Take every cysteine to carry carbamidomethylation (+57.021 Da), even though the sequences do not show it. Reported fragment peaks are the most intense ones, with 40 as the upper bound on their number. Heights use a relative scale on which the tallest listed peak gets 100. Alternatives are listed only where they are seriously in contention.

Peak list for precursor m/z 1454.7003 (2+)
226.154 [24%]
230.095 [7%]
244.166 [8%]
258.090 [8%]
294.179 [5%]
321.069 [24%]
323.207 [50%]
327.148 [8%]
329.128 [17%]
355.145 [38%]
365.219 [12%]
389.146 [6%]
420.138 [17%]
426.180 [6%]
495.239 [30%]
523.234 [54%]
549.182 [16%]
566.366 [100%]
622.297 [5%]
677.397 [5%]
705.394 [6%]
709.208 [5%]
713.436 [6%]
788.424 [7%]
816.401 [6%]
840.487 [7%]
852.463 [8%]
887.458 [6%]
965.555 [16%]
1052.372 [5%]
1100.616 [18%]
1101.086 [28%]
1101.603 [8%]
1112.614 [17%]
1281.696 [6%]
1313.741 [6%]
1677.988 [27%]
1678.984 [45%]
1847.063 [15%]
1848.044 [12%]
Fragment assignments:
- y(2), 244.166
- y(5), 566.366
- y(6), 713.436
- y(16), 1677.988
- y(21)++, 1100.616
- b(2), 321.069
- b(3), 420.138
- b(4), 549.182
- b(5), 709.208
- y(2)-H2O, 226.154
- int(PPV), 294.179
- int(PPK), 323.207
- int(CPA), 329.128
- int(CPP), 355.145
- int(APPV), 365.219
- int(CVE), 389.146
- int(PCPA), 426.180
- int(PPCPA), 523.234
- y(16) M+1, 1678.984
Plausible peptides:
1. CCVECPPCPAPPVAGPSVFLFPPKPK, probability 90%
Molecular formula: C132H202N32O34S4; Theoretical neutral mass: 2907.3944 Da; Precursor mass error: -2.9 ppm; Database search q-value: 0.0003; Source protein: Immunoglobulin heavy constant gamma 2 (IGHG2, P01859); Location: 102-127; Precursor neutral mass: 2907.386 Da; Residues the ladder does not order: P6-A10, P11-L20, P22-K24, P25-K26

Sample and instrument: Sample species: Homo sapiens. Sample conditions: material: skin, inner arm (sun-protected); extract: cellular fraction (NaCl/CHAPS). Cleaved with trypsin. Spectra from LTQ Orbitrap Velos.